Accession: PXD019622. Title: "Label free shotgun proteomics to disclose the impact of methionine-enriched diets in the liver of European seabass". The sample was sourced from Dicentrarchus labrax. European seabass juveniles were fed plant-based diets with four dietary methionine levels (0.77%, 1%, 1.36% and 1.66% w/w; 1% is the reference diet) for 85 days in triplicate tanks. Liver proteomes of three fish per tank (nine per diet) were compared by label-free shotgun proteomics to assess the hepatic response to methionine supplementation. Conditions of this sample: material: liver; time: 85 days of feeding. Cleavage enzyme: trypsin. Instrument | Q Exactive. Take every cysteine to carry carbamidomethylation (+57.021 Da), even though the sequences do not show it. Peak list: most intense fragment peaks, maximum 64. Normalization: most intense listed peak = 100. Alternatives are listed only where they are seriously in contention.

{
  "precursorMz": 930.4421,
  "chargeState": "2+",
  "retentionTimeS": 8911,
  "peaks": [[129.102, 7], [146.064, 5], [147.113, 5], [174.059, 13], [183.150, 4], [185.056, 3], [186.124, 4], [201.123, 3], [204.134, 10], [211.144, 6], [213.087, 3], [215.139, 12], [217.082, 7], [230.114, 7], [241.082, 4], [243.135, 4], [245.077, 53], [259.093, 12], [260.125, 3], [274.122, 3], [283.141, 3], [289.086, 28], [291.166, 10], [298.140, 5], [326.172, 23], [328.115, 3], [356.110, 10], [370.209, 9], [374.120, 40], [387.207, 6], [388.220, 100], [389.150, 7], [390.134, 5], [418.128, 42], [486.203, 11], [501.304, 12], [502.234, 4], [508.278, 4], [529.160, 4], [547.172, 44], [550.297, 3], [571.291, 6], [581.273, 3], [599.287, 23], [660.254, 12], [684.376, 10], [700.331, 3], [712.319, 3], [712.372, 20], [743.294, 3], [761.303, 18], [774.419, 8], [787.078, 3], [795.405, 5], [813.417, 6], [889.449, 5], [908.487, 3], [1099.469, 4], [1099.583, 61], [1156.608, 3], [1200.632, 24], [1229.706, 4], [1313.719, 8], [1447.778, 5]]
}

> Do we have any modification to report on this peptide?
Yes. Reportable: acetylation on the N-terminus.

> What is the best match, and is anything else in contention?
{"[Acetyl]-MDEELTPLDCLLPSGK": "secure, 99%"}

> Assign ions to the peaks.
[(147.113, "y1"), (204.134, "y2"), (291.166, "y3"), (388.220, "y4"), (501.304, "y5"), (774.419, "y7"), (889.449, "y8"), (1099.583, "y10"), (550.297, "y10 2+"), (1200.632, "y11"), (1313.719, "y12"), (174.059, "b1"), (289.086, "b2"), (418.128, "b3"), (547.172, "b4"), (660.254, "b5"), (761.303, "b6"), (129.102, "y1-H2O"), (186.124, "y2-H2O"), (370.209, "y4-H2O"), (529.160, "b4-H2O"), (743.294, "b6-H2O"), (146.064, "a1"), (390.134, "a3"), (183.150, "PL-CO internal"), (211.144, "PL internal"), (215.139, "LT internal"), (217.082, "DE-CO internal"), (241.082, "EE-H2O internal"), (243.135, "EL internal"), (245.077, "DE internal"), (259.093, "EE internal"), (274.122, "CL internal"), (326.172, "PLD internal"), (356.110, "DEE-H2O internal"), (374.120, "DEE internal"), (387.207, "CLL internal"), (389.150, "LDC internal"), (486.203, "PLDC internal"), (502.234, "LDCL internal"), (599.287, "PLDCL internal"), (712.372, "PLDCLL internal")]